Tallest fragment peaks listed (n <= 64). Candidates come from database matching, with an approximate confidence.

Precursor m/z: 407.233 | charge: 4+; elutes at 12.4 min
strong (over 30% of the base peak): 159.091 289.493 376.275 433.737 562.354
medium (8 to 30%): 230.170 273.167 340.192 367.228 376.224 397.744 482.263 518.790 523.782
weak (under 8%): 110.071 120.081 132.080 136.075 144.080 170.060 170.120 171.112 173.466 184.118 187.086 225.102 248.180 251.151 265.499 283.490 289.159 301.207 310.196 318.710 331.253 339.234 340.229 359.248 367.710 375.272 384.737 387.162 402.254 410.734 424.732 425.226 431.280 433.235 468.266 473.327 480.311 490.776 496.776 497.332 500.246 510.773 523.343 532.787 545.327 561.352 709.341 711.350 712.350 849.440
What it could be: {"(tmt)-HIRDDPTWK(tmt)": "firm"}
PTMs: a TMT 6/10/11-plex tag on the N-terminus and a TMT 6/10/11-plex tag on K9; Molecular formula: C68[13C]8H118N18[15N]2O19; Theoretical neutral mass: 1624.9091 Da; Bonds covered: 8 of 8; From protein: Malate synthase (CTHT_0012510, G0S166); Protein positions: 72-80; Neutral mass: 1624.903 Da
Explained peaks: 110.07 [Imm-H], 159.09 [Imm-W], 184.12 [b(1)++], 230.17 [whole tag], 251.15 [b(4)+++], 273.17 [y(2)-NH3++], 289.49 [b(5)+++], 310.20 [b(3)-NH3++], 318.71 [b(3)++], 339.23 [a(1)], 359.25 [y(1)-NH3], 367.23 [b(1)], 367.71 [b(4)-NH3++], 376.22 [b(4)++], 376.28 [y(1)], 387.16 [RDD internal], 424.73 [b(5)-H2O++], 425.23 [b(5)-NH3++], 433.74 [b(5)++], 480.31 [b(2)], 482.26 [b(6)++], 500.25 [IRDD internal], 523.78 [b(7)-H2O++], 532.79 [b(7)++], 545.33 [y(2)-NH3], 562.35 [y(2)], 849.44 [b(5)-NH3]

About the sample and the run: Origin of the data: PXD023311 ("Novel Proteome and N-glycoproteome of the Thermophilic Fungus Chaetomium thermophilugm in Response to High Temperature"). The sample was prepared from Thermochaetoides thermophila. Sample details: strain: CGMCC 3.17990; material: mycelium; medium: CCM medium; time: 3 days growth; temperature: 30, 50 and 55 °C mixed in one TMT set; fraction: 4. Digestion protease: trypsin. Mass spectrometer Q Exactive Plus, fragmentation HCD.